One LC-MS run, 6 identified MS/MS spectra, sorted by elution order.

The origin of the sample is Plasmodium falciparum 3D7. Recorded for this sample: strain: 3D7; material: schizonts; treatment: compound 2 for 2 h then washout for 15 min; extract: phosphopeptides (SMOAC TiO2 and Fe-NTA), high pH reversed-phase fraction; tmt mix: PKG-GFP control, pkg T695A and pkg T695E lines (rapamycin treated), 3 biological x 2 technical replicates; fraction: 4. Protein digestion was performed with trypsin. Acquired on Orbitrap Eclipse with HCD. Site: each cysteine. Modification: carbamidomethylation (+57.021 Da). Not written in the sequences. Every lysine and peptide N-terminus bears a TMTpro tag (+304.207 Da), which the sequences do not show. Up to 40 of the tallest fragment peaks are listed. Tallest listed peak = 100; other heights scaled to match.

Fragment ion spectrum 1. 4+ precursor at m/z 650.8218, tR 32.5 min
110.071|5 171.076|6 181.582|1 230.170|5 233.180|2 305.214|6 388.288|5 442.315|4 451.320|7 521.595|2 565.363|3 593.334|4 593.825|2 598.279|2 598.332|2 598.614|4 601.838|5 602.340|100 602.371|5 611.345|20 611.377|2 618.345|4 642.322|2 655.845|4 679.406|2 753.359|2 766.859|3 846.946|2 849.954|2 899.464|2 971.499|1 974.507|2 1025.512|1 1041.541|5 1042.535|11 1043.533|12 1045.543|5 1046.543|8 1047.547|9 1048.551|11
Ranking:
#1 KNNDDDHDDDENNK (strong, 90%)
Explained peaks:
ion	m/z
y(1)+	451.320
y(2)+	565.363
y(3)+	679.406
b(5)++	598.332
b(6)++	655.845
b(8)+++	521.595
b(10)+++	598.279
imm H	110.071
tag ion	305.214
b(10)+++ isotope	598.614

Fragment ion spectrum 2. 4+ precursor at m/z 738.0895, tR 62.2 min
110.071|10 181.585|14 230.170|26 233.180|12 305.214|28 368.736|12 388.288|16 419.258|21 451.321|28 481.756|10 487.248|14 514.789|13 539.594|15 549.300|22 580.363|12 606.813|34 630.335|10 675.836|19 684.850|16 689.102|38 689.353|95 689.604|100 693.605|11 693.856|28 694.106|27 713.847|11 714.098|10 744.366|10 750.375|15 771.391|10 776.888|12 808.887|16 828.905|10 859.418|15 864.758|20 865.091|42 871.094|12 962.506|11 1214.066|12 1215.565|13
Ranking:
#1 NFS[Phospho]DDEKDDS[Phospho]YEREK (very strong, 99%)
Explained peaks:
ion	m/z
y(1)+	451.321
y(2)+	580.363
y(3)++	368.736
y(5)++	514.789
b(1)+	419.258
y(7)-H3PO4++	606.813
b(2)-NH3+	549.300
b(4)-H3PO4+	750.375
b(8)-H3PO4++	771.391
b(9)-H3PO4++	828.905
tag ion	305.214

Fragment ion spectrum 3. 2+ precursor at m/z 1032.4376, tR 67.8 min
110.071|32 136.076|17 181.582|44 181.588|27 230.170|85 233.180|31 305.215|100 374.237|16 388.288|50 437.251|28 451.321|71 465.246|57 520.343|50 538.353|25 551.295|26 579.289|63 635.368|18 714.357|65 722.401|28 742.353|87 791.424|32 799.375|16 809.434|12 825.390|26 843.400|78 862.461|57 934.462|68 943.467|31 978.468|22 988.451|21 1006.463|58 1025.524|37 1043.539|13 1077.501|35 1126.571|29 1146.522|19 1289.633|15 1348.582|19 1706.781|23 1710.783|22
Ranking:
#1 CNYTYAS[Phospho]SDS[Phospho]K (strong, 90%)
Explained peaks:
ion	m/z
y(1)+	451.321
b(1)+	465.246
b(2)+	579.289
b(3)+	742.353
b(4)+	843.400
b(5)+	1006.463
b(6)+	1077.501
y(2)-H3PO4+	520.343
y(3)-H3PO4+	635.368
y(4)-H3PO4+	722.401
b(4)-H2O+	825.390
b(5)-H2O+	988.451
b(7)-H3PO4+	1146.522
b(9)-H3PO4+	1348.582
a(1)+	437.251
a(2)+	551.295
a(3)+	714.357
a(5)+	978.468
imm Y	136.076
tag ion	305.215

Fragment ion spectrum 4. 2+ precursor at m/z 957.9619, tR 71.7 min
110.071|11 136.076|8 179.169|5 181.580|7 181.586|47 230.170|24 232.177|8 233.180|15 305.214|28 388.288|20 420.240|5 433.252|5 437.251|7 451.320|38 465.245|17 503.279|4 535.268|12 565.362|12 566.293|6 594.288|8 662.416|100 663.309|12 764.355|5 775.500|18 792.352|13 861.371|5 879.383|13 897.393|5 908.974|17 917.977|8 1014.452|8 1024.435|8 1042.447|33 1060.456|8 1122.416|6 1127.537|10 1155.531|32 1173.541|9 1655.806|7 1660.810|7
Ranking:
#1 CES[Phospho]ESYLPNK (strong, 95%)
Explained peaks:
ion	m/z
y(1)+	451.320
y(2)+	565.362
y(3)+	662.416
y(4)+	775.500
b(1)+	465.245
b(2)+	594.288
b(3)-H3PO4+	663.309
b(4)-H3PO4+	792.352
b(5)-H3PO4+	879.383
b(6)-H3PO4+	1042.447
b(6)-H2O+	1122.416
b(7)-H3PO4+	1155.531
a(1)+	437.251
a(2)+	566.293
precursor-H3PO4++	908.974
imm Y	136.076
tag ion	305.214

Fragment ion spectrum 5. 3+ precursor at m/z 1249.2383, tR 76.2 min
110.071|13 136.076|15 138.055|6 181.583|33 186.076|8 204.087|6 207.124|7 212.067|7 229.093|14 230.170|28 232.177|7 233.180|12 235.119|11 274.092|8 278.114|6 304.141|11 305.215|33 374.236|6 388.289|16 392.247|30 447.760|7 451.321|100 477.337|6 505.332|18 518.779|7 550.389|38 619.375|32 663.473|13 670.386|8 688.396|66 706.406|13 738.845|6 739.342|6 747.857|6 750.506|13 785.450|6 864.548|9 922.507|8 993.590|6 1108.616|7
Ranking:
#1 SLNS[Phospho]PHNNNNDNYNNNYTYDENSLVK (strong, 90%)
Explained peaks:
ion	m/z
y(1)+	451.321
y(2)+	550.389
y(3)+	663.473
y(4)+	750.506
y(5)+	864.548
y(6)+	993.590
y(7)+	1108.616
b(1)+	392.247
b(2)+	505.332
b(3)+	619.375
b(4)-H3PO4+	688.396
b(5)-H3PO4+	785.450
b(6)-H3PO4+	922.507
b(7)-H3PO4++	518.779
a(2)+	477.337
int PH-CO	207.124
int NN	229.093
int PH	235.119
int NY	278.114
imm H	110.071
imm Y	136.076
tag ion	305.215

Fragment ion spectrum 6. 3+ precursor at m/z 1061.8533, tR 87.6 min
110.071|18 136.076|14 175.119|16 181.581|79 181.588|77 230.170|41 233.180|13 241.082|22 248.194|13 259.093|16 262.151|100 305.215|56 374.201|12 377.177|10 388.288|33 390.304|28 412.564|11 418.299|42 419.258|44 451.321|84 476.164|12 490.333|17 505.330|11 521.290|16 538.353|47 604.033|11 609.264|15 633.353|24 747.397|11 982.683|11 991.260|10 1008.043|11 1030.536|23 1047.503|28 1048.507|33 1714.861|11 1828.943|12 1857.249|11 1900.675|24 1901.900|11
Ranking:
#1 NVDNNADLVNGDVEGLTKYS[Phospho]DSR (strong, 85%)
Explained peaks:
ion	m/z
y(1)+	175.119
y(2)+	262.151
y(3)+	377.177
b(1)+	419.258
b(3)+	633.353
b(4)+	747.397
b(7)+	1047.503
y(5)-H3PO4+	609.264
y(6)-H3PO4++	521.290
a(2)+	490.333
imm Y	136.076
tag ion	305.215
b(7)+ isotope	1048.507